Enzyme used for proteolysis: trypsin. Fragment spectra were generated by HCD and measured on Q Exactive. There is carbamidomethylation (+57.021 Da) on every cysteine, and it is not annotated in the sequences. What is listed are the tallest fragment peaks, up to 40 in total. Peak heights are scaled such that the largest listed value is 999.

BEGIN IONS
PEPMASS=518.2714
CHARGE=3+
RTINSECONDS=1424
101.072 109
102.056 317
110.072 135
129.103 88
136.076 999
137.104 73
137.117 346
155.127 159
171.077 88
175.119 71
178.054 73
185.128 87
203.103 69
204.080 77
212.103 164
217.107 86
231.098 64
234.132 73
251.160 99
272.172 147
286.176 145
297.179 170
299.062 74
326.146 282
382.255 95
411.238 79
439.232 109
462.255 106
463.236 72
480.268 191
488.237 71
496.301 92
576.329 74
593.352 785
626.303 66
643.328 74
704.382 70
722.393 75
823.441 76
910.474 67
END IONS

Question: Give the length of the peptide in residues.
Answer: It contains 13 residues.

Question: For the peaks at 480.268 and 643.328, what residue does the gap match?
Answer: Here the gap is 163.060, a match for tyrosine (Y) with its residue mass of 163.063.

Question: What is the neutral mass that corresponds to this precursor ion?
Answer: Computed: 1551.792 Da. Method: (m/z − 1.00728) × 3.

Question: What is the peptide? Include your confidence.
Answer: NK(+8.01)QTYSTEPNNLK(+8.01)
Reliability: almost certain, 99%
Alternatives: none in contention

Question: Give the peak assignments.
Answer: immonium Q 101.072, immonium E 102.056, immonium Y 136.076, y_1-H2O 137.117, y_1 155.127, TE-CO internal 203.103, PN internal 212.103, TE internal 231.098, b_2-NH3 234.132, b_2 251.160, y_5(2+) 297.179, PNN internal 326.146, y_3 382.255, PNNL internal 439.232, b_4-H2O 462.255, b_4-NH3 463.236, b_4 480.268, y_4 496.301, y_5-NH3 576.329, y_5 593.352, b_5-NH3 626.303, b_5 643.328, y_6-H2O 704.382, y_6 722.393, y_7 823.441, y_8 910.474